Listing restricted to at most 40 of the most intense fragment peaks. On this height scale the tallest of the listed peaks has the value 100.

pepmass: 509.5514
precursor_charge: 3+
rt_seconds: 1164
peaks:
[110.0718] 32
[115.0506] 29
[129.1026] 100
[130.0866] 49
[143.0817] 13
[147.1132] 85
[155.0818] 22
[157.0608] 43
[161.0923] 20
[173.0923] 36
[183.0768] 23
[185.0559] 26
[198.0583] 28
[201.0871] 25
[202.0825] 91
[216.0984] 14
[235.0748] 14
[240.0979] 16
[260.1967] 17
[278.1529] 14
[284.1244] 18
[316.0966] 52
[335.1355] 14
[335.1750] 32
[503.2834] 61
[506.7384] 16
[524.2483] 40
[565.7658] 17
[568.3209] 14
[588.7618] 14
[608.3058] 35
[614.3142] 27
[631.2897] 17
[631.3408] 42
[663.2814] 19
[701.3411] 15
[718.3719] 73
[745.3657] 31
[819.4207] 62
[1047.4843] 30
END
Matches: {"SNMM(ox)SSQHSSVGMK": "85%", "SNM(ox)MSSQHSSVGMK": "15%"}
Formula: C58H99N19O23S3; Species: Sparus aurata; Observed mass: 1525.632 Da; Residues the ladder does not order: S1-N2, M3-M4, S5-Q7, S9-V11
Labelled peaks for the leading candidate:
mz,ion
129.1026,y1-H2O
202.0825,b2
147.1132,y1
316.0966,b3-NH3
130.0866,y1-NH3
524.2483,y10++
608.3058,y6
110.0718,immonium H
335.1750,y3
745.3657,y7
1047.4843,y10
185.0559,b2-NH3
663.2814,y12++
631.2897,y12-CH4SO++
216.0984,SQ internal
235.0748,M(ox)S internal
278.1529,y2
588.7618,y11-H2O++

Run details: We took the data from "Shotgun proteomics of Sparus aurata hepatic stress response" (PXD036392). Biological source: Sparus aurata. Peptides were produced with trypsin as the protease. Instrument | Q Exactive.